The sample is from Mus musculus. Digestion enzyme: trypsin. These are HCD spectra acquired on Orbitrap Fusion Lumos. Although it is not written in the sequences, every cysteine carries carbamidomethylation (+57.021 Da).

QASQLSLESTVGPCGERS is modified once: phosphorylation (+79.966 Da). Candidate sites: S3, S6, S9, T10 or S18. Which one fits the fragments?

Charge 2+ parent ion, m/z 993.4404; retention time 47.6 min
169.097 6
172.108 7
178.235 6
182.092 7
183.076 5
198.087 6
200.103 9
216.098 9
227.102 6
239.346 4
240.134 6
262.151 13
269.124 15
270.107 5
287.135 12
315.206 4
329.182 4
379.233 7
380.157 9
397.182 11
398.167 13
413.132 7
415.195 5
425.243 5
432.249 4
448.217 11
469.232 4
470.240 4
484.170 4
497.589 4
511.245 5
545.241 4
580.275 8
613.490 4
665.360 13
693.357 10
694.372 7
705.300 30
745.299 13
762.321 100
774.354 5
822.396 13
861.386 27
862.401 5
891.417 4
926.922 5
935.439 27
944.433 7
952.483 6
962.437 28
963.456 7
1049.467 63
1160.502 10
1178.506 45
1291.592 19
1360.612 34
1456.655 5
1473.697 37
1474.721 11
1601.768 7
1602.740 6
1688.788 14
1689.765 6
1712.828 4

The fragment evidence, b3 at 287.135 and b4 at 415.195, agrees with S6 but not with S3. On the basis of y10 at 1049.467, y11 at 1178.506 and y12 at 1291.592, the site that fits is S6, not S9. The site that agrees with y9 at 962.437, y10 at 1049.467 and y11 at 1178.506 is S6 and not T10. The modification is located at S6, i.e. QASQLS[Phospho]LESTVGPCGERS.

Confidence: confident
Interpreted peaks:
a2: 172.108
b2-H2O: 182.092
b2-NH3: 183.076
int. SQ-H2O: 198.087
b2: 200.103
int. SQ: 216.098
y2: 262.151
b3-H2O: 269.124
b3-NH3: 270.107
b3: 287.135
int. SQL: 329.182
b4-H2O: 397.182
b4-NH3: 398.167
b4: 415.195
y4: 448.217
b5-NH3: 511.245
y6: 705.300
y7-NH3: 745.299
y7: 762.321
y8: 861.386
y9: 962.437
y10: 1049.467
y11-H2O: 1160.502
y11: 1178.506
y12: 1291.592
b13-H2O: 1360.612
y14-H3PO4: 1473.697
y15-H3PO4: 1601.768
y16-H3PO4: 1688.788